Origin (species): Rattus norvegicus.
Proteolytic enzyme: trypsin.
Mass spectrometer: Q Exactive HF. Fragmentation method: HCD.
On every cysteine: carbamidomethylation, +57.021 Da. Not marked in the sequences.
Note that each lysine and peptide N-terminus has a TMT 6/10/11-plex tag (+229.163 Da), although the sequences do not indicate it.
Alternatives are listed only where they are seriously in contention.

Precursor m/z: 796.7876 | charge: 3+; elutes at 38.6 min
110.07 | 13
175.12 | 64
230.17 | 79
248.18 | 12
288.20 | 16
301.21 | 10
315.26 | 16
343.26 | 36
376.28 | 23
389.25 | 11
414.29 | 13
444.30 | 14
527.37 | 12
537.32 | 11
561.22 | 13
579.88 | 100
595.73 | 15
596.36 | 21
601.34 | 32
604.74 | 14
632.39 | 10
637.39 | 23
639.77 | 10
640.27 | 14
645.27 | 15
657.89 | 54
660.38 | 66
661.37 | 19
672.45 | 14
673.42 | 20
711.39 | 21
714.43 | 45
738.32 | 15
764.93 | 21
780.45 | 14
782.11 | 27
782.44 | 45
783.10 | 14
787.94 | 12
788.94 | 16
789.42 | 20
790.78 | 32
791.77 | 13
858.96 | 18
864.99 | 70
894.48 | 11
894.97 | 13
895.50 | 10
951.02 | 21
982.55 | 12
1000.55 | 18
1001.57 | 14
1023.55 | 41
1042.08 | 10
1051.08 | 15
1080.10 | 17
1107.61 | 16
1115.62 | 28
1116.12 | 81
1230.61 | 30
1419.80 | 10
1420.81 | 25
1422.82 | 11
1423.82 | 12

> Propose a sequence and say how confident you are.
* LTSEPQTEDKEALVTIR (99%)

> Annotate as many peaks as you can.
579.88 y8++
230.17 whole tag
864.99 y13++
660.38 b4
175.12 y1
1023.55 y16++
343.26 b1
790.78 prec-H2O+++
1230.61 b9
637.39 y9++
951.02 b13++
858.96 b11++
1000.55 b14++
1107.61 b16++
315.26 a1
288.20 y2
1051.08 b15++
444.30 b2
672.45 y6
894.48 b12++
389.25 y3
1042.08 b15-H2O++
632.39 a4
301.21 y5++